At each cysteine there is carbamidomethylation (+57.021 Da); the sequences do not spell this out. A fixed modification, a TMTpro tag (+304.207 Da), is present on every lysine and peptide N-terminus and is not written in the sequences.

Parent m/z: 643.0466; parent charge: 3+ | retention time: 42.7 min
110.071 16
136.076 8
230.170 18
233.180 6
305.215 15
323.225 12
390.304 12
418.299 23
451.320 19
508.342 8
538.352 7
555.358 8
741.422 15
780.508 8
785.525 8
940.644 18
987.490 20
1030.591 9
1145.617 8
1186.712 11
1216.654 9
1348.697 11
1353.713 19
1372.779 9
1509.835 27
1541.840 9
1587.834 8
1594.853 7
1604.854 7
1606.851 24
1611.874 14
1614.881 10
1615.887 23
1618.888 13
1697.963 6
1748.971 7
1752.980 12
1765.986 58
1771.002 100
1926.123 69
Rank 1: IHADMDGKK
Confidence in the match: near certain, 98%
PTMs: only the fixed ones
Calculated monoisotopic mass: 1926.1179 Da
Intensity explained: 28%
Cleavages seen: 5 of 8
From protein: Pleckstrin and Sec7 domain containing 3 (Psd3, A0A8I5Y8H6)
Protein positions: 1044-1052
Protein's organism: Rattus norvegicus
Observed mass: 1926.118 Da
Fragment matches:
| m/z | ion |
|---|---|
| 110.071 | H immonium |
| 305.215 | whole tag |
| 390.304 | a1 |
| 418.299 | b1 |
| 451.320 | y1 |
| 555.358 | b2 |
| 741.422 | b4 |
| 940.644 | y3 |
| 987.490 | b6 |
| 1186.712 | y5 |
| 1372.779 | y7 |
| 1509.835 | y8 |

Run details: Sample from Rattus norvegicus. Sample conditions: material: hippocampus; time: young adult (8 weeks old at start); tmt mix: ethanol gavage and water gavage rats; fraction: 8. Proteins were cut into peptides with trypsin. Source instrument: Q Exactive HF.